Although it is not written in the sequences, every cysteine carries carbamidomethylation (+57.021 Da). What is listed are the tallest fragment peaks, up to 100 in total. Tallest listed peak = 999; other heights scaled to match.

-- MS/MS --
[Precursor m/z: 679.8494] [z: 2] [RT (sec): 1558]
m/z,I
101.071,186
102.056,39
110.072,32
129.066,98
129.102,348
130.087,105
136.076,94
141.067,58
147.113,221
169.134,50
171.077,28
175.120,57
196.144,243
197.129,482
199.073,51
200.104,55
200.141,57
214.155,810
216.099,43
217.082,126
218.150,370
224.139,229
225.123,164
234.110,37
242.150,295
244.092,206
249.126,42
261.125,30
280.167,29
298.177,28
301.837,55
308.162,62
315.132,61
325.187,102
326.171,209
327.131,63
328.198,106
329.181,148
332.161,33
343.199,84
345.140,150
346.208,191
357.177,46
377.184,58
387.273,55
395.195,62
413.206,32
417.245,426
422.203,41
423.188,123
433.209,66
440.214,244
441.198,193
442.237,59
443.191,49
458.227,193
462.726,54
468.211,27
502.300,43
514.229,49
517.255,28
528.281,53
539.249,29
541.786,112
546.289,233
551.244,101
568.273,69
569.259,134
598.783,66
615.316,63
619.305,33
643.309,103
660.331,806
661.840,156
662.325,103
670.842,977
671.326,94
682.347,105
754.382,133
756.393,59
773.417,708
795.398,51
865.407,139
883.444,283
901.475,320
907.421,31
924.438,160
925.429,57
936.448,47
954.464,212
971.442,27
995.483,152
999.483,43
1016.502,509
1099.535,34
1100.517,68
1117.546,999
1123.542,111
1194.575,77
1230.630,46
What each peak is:
mz,ion
147.113,y1
218.150,y2
346.208,y3
417.245,y4
546.289,y5
660.331,y6
773.417,y7
901.475,y8
1016.502,y9
1117.546,y10
1230.630,y11
242.150,b2
343.199,b3
458.227,b4
129.102,y1-H2O
130.087,y1-NH3
200.141,y2-H2O
328.198,y3-H2O
329.181,y3-NH3
528.281,y5-H2O
643.309,y6-NH3
756.393,y7-NH3
442.237,y8-H2O++
999.483,y9-NH3
1099.535,y10-H2O
1100.517,y10-NH3
224.139,b2-H2O
225.123,b2-NH3
325.187,b3-H2O
326.171,b3-NH3
440.214,b4-H2O
441.198,b4-NH3
568.273,b5-H2O
569.259,b5-NH3
682.347,b6-NH3
795.398,b7-H2O
924.438,b8-H2O
925.429,b8-NH3
995.483,b9-H2O
1123.542,b10-H2O
1194.575,b11-H2O
101.071,a1
214.155,a2
670.842,precursor-H2O++
199.073,internal TD-H2O
200.104,internal AQ
216.099,internal DQ-CO
217.082,internal TD
244.092,internal DQ
315.132,internal NEA
327.131,internal TDQ-H2O
345.140,internal TDQ
357.177,internal DQL
443.191,internal NEAQ
102.056,E immonium
Match: QLTDQLNEAQAK
Posterior probability: 99%
Not ruled out: none close
Mods: none
Formula: C56H95N17O22
Theoretical neutral mass: 1357.6838 Da
Protein match: C-CAP/cofactor C-like domain-containing protein (SMACR_03695, A0A8S9A1S2)
Organism: Sordaria macrospora
Residues whose order the peaks leave open: none

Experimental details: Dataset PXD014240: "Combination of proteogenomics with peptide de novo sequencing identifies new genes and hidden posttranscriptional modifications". The sample was prepared from Sordaria macrospora. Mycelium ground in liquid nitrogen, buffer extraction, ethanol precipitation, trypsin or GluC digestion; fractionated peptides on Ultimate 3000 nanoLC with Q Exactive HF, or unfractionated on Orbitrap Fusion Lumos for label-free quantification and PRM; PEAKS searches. Experimental condition: strain: R19027 (wild type); genotype: wild type; genome: PRJNA391581; material: mycelium; time: 7 days; medium: BMM liquid medium; method: trypsin digestion, pH 8. Digestion: trypsin.